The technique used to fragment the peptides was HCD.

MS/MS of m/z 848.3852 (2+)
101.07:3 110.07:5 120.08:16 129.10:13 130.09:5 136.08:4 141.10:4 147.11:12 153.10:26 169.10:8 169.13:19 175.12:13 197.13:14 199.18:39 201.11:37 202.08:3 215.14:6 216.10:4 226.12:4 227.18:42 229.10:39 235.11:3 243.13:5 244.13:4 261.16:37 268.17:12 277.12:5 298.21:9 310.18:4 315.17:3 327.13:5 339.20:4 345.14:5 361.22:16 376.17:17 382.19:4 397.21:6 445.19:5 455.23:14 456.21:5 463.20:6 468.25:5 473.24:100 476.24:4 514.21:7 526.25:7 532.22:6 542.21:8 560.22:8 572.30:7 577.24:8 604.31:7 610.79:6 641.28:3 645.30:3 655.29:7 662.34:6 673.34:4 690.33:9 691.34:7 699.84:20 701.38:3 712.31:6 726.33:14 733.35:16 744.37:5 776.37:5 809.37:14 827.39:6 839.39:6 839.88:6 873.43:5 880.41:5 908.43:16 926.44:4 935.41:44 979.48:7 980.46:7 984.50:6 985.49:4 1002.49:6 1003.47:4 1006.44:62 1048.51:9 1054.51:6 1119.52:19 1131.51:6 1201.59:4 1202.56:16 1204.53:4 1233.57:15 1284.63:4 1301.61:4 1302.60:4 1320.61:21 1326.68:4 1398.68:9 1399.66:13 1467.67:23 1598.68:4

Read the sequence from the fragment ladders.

The uncharged mass of the precursor at m/z 848.3852 (2+) is 1694.756 Da.

Take water plus a proton (19.018) as the start and read the y series from the C-terminus:
y1 175.12: +156.10 = R
y3 361.22: +186.10 = tentatively S + V, order unknown
y4 476.24: +115.02 = D
y5 604.31: +128.07 = Q
y6 733.35: +129.04 = E
y8 935.41: +202.06 = tentatively A + M, or D + S, order unknown
y9 1006.44: +71.03 = A
y10 1119.52: +113.08 = L/I
y11 1233.57: +114.05 = N
y12 1320.61: +87.04 = S
y13 1467.67: +147.06 = F
Gap between the last y ion and the whole peptide (MH+): 228.09 = tentatively D + L/I, or E + V, or M + P, or N + N, order unknown

b ladder (N-terminus first), start = proton (1.007):
b2 229.10: +228.09 = tentatively D + L/I, or E + V, or M + P, or N + N, order unknown
b4 463.20: +234.10 = tentatively A + Y, or F + S, or H + P, order unknown
b5 577.24: +114.04 = N
b6 690.33: +113.09 = L/I

These singly charged ions give only part of the sequence: [228.09]FSNLA[202.06]EQD[186.10]R. Any L could be I.

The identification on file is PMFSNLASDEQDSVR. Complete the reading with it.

PM weighs 228.093, for the gap of 228.09.
SD weighs 202.059, for the gap of 202.06.
SV weighs 186.100, for the gap of 186.10.
Whole peptide: calculated 1694.757 Da, measured 1694.756.

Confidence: near certain
Matched peaks:
- y1, 175.12
- y3, 361.22
- y4, 476.24
- y5, 604.31
- y6, 733.35
- y8, 935.41
- y9, 1006.44
- y10, 1119.52
- y11, 1233.57
- y12, 1320.61
- y13, 1467.67
- b2, 229.10
- b4, 463.20
- b5, 577.24
- b6, 690.33
- y12-H2O, 1302.60
- b4-H2O, 445.19
- b5-NH3, 560.22
- a2, 201.11
- int(SNL), 315.17
- imm Q, 101.07
- imm F, 120.08